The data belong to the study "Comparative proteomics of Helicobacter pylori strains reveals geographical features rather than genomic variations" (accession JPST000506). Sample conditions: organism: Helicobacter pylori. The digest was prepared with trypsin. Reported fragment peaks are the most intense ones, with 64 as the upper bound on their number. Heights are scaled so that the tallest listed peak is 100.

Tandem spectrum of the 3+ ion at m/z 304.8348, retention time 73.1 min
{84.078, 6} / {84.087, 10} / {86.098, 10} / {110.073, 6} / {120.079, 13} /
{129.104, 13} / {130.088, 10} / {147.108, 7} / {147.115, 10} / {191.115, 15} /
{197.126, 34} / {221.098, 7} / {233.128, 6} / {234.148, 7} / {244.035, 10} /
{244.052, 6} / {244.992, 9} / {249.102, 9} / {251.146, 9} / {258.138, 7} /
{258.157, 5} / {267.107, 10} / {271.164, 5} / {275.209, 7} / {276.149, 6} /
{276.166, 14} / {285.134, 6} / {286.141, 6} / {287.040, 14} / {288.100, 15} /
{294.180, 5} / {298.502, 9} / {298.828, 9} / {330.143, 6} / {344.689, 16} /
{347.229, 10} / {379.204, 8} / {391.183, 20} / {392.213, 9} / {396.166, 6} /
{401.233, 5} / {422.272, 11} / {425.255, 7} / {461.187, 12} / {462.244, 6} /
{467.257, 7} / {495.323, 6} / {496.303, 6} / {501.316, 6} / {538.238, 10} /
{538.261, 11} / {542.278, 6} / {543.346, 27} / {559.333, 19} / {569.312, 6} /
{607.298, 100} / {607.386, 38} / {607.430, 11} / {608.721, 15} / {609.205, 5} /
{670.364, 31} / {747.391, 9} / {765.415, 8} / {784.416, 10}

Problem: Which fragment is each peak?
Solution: 147.12 = y1+ +K, 275.21 = y2+ +K, 422.27 = y3+ +F, 559.33 = y4+ +H, 344.69 = y5++ +E, 401.23 = y6++ +L, 129.10 = y1-H2O+, 130.09 = y1-NH3+, 670.36 = y5-H2O+, 197.13 = a2+, 298.83 = precursor-H2O+++, 86.10 = immonium L/I, 110.07 = immonium H, 120.08 = immonium F

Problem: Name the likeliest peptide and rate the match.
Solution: [-17.0265]-QLEHFKK (99%)

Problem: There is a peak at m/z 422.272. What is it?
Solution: Assignment for m/z 422.272: y3+, i.e. the last 3 residues (FKK), charge 1+.

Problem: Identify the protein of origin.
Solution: Catalase (katA, P77872, Helicobacter pylori), residues 464 to 470.

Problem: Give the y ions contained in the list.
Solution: y1, y2, y3, y4, y5 and y6.